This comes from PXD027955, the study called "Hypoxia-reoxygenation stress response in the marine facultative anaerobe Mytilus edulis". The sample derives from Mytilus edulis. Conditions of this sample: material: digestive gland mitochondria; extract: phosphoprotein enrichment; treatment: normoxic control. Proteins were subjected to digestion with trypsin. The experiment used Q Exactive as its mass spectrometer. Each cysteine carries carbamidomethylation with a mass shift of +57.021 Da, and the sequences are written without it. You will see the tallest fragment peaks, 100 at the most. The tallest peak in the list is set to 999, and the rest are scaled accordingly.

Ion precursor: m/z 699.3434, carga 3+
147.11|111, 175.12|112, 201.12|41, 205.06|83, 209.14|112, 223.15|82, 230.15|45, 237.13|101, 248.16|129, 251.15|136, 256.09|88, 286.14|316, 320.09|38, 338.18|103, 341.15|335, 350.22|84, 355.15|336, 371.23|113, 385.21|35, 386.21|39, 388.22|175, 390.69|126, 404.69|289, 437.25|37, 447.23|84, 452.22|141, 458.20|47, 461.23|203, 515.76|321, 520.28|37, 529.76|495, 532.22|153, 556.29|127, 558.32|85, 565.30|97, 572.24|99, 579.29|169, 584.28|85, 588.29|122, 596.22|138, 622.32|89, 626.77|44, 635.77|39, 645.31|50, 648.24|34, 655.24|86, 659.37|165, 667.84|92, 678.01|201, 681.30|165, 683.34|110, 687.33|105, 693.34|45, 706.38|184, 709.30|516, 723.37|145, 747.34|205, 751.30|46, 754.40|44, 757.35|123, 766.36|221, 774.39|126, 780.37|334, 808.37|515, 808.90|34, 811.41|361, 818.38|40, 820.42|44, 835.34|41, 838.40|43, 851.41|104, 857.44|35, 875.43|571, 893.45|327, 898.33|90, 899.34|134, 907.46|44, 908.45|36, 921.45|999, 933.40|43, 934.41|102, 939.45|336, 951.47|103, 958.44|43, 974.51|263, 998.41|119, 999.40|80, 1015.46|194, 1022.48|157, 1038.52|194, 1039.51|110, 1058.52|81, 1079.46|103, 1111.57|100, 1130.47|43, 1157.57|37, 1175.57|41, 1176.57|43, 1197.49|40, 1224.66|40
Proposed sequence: ADRDNHVLHVTDTGIGM(ox)TK (prob. 99%)
Modified residues: oxidation on M17 | Theoretical neutral mass: 2095.0117 Da | Precursor error: -1.6 ppm | Matched intensity: 63% | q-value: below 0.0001 | Species: Mytilus edulis | Stretches of unproven order: A1-D4
What each peak is: b8 at 921.45; b6 at 709.30; b7 at 808.37; b9 2+ at 529.76; y15-NH3 2+ at 811.41; y9 at 939.45; b6 2+ at 355.15; a7 at 780.37; a8 at 893.45; b7 2+ at 404.69; y10-CH4SO at 974.51; b14 2+ at 766.36; b8 2+ at 461.23; p-CH4SO 3+ at 678.01; y10 at 1038.52; y4-CH4SO at 388.22; b10 2+ at 579.29; y7-CH4SO at 659.37; a6 at 681.30; y7 at 723.37; y4 at 452.22; internal LH at 251.15; y2 at 248.16; y11-CH4SO 2+ at 556.29; y8-CH4SO at 774.39; b14-H2O 2+ at 757.35; y11 2+ at 588.29; internal HV-CO at 209.14; y1 at 147.11; b12 2+ at 687.33; b16 2+ at 851.41; internal HVT at 338.18; internal HV at 237.13; y11-CH4SO at 1111.57; b5 at 572.24; y5 at 565.30; y6 at 622.32; y6-CH4SO at 558.32; internal HVL at 350.22; internal GM(ox) at 205.06; internal LH-CO at 223.15; b9 at 1058.52; b4 at 458.20; p-H2O 3+ at 693.34; y2-H2O at 230.15; y8 at 838.40; y11 13C at 1176.57; y11 at 1175.57; internal VT at 201.12; b10 at 1157.57